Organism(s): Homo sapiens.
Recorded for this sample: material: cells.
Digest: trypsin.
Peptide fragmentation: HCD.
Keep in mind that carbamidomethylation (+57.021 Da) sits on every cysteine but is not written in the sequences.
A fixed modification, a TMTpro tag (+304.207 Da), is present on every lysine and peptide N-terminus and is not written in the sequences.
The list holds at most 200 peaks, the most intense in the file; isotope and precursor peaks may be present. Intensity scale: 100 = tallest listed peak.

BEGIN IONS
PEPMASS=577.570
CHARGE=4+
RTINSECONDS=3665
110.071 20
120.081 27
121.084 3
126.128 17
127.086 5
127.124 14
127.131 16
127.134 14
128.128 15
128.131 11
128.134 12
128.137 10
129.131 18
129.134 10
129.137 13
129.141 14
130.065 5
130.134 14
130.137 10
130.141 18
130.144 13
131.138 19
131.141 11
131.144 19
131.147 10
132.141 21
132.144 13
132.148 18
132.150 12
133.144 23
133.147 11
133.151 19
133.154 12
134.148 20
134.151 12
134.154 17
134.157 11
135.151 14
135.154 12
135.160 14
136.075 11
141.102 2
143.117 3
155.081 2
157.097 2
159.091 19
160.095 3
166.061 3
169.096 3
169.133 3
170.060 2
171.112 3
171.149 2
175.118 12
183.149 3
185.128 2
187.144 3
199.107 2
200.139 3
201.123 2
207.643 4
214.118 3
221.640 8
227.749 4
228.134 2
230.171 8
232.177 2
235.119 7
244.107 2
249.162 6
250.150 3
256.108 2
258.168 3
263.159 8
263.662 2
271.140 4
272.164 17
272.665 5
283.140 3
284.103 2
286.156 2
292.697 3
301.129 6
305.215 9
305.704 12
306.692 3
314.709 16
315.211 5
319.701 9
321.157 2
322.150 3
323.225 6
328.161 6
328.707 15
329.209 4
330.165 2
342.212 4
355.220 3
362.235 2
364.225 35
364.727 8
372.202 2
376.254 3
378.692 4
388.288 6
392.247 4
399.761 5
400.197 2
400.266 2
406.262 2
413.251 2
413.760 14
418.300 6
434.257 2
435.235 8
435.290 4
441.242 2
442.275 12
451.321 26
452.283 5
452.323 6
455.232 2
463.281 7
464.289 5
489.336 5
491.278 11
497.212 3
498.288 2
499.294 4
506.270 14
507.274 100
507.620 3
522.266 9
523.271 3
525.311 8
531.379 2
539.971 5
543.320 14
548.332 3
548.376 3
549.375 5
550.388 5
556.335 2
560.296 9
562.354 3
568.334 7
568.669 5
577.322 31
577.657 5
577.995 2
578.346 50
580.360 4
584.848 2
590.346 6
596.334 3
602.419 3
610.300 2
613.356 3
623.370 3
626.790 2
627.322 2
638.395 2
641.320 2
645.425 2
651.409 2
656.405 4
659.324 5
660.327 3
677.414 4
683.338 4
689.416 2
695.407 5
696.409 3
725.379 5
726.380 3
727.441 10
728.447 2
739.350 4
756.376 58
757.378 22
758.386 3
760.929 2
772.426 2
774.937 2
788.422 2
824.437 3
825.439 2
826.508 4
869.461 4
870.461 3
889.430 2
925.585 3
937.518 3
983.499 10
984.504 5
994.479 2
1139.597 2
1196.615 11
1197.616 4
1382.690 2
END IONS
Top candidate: HTIAVVWGGVNIPHSPYR
Chance of being right: 0.99
Chemical formula: C101[13C]7H164N28[15N]2O26 | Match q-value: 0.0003 | Protein's organism: Homo sapiens | Measured neutral mass: 2306.251 Da | Order not shown by the fragments: P16-Y17
Explained peaks: 110.071 (immonium H); 126.128 (reporter); 127.124 (reporter); 127.131 (reporter); 127.134 (reporter); 128.128 (reporter); 128.131 (reporter); 128.134 (reporter); 128.137 (reporter); 129.131 (reporter); 129.134 (reporter); 129.137 (reporter); 129.141 (reporter); 130.134 (reporter); 130.137 (reporter); 130.141 (reporter); 130.144 (reporter); 131.138 (reporter); 131.141 (reporter); 131.144 (reporter); 131.147 (reporter); 132.141 (reporter); 132.144 (reporter); 132.148 (reporter); 132.150 (reporter); 133.144 (reporter); 133.147 (reporter); 133.151 (reporter); 133.154 (reporter); 134.148 (reporter); 134.151 (reporter); 134.154 (reporter); 134.157 (reporter); 135.151 (reporter); 135.154 (reporter); 135.160 (reporter); 136.075 (immonium Y); 143.117 (int. AV-CO); 157.097 (int. GV); 159.091 (immonium W); 160.095 (immonium W 13C); 171.112 (int. AV); 175.118 (y1); 185.128 (int. IA); 200.139 (int. NI-CO); 214.118 (int. VN); 221.640 (b1++); 228.134 (int. NI); 235.119 (int. PH); 244.107 (int. WG); 263.159 (b2-H2O++); 263.662 (b2-H2O++ 13C); 271.140 (int. GVN); 272.164 (b2++); 272.665 (b2++ 13C); 286.156 (int. VW); 301.129 (int. WGG); 305.215 (tag ion); 319.701 (b3-H2O++); 321.157 (y2-NH3); 322.150 (int. PHS); 328.161 (int. GGVN); 328.707 (b3++); 329.209 (b3++ 13C); 330.165 (y5++); 355.220 (b4-H2O++); 364.225 (b4++); 364.727 (b4++ 13C); 378.692 (y6++); 400.197 (int. VWGG); 413.760 (b5++); 435.235 (y3); 442.275 (b1); 522.266 (y4); 523.271 (y4 13C); 525.311 (b2-H2O); 543.320 (b2); 556.335 (b7++); 584.848 (b8++); 613.356 (b9++); 638.395 (b3-H2O); 641.320 (y5-H2O); 656.405 (b3); 659.324 (y5); 660.327 (y5 13C); 683.338 (y12-NH3++); 727.441 (b4); 728.447 (b4 13C); 739.350 (y6-NH3); 756.376 (y6); 757.378 (y6 13C); 758.386 (y6 13C2); 826.508 (b5); 869.461 (y7); 870.461 (y7 13C); 925.585 (b6); 983.499 (y8); 984.504 (y8 13C); 1139.597 (y10); 1196.615 (y11); 1197.616 (y11 13C); 1382.690 (y12)